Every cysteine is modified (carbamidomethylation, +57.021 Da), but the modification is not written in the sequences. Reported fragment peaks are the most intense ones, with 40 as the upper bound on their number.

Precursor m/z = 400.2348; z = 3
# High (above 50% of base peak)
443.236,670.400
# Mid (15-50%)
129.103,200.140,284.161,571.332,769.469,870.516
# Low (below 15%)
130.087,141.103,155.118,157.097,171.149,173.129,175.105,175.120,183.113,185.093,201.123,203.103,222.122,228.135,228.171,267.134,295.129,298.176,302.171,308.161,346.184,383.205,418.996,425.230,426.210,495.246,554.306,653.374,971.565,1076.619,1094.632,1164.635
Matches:
#1 NITTVVKPGNR (confident, 99%)
Elemental formula: C51H91N17O16; Error: -0.3 ppm; Explained intensity: 79%; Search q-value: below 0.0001; From protein: Pyruvate kinase (LOC113500423, A0A7E5W8P4); Location: 168-178; Taxon: Trichoplusia ni; Residues the ladder does not order: N1-I2, G9-N10
Fragment matches: {"y4": 443.236, "y6": 670.400, "a2": 200.140, "y5": 571.332, "y7": 769.469, "internal-TTV-H2O": 284.161, "y8": 870.516, "y9": 971.565, "internal-TV-H2O": 183.113, "internal-TT-H2O": 185.093, "y4²⁺": 222.122, "internal-TT": 203.103, "y4-NH3": 426.210, "internal-TV-CO": 173.129, "y3": 346.184, "internal-TTV": 302.171, "internal-VK": 228.171, "internal-TV": 201.123, "b2": 228.135, "y5-NH3": 554.306, "y1": 175.120, "y6-NH3": 653.374}

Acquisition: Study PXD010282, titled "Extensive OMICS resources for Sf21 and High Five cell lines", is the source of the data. Species in the dataset: Spodoptera frugiperda and Trichoplusia ni. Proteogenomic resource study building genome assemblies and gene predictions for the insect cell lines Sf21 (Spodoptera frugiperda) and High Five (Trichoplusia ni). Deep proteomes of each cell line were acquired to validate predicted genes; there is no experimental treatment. The sample: strain: High Five; material: cells; extract: tryptic peptides, high pH reversed-phase prefractionated; method: MaxQuant Andromeda peak list, HCD FTMS. The digesting enzyme was trypsin. Charge deconvolution was applied to those fragments whose charge was readable.